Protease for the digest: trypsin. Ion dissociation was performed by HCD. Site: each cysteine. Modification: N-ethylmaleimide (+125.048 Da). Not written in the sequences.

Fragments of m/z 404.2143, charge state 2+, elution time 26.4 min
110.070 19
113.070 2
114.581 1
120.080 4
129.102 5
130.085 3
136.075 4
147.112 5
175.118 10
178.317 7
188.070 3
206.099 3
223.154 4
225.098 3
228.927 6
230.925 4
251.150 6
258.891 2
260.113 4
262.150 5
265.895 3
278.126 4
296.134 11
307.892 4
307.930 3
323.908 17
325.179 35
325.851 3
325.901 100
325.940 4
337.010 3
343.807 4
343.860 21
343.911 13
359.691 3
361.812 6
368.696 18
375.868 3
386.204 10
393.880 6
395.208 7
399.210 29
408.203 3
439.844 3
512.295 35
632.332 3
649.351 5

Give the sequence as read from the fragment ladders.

The neutral mass calculated from the precursor m/z 404.2143 and charge 2+ is 806.414 Da.

y series, read from the C-terminus, beginning at water plus a proton (19.018):
y1 175.118: +156.100 = R
y2 262.150: +87.032 = S
y3 399.210: +137.060 = H
y4 512.295: +113.085 = L/I
y5 649.351: +137.056 = H
Delta mass, final y ion to intact peptide (MH+): 158.07 = maybe A + S, or G + T; order not shown

These singly charged ions give only part of the sequence: [gap 158.07]HLHSR. L = Leu or Ile.

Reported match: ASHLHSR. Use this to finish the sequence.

Gap 158.07 -> AS (158.069)
The peptide's calculated mass is 806.415 Da.

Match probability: 99%
Interpreted peaks: H immonium 110.070 | y1 175.118 | internal HL-28 223.154 | internal SH 225.098 | internal HL 251.150 | y2 262.150 | b3-18 278.126 | b3 296.134 | y5(2+) 325.179 | y6-18(2+) 359.691 | y6(2+) 368.696 | prec-18(2+) 395.208 | y3 399.210 | y4 512.295 | y5 649.351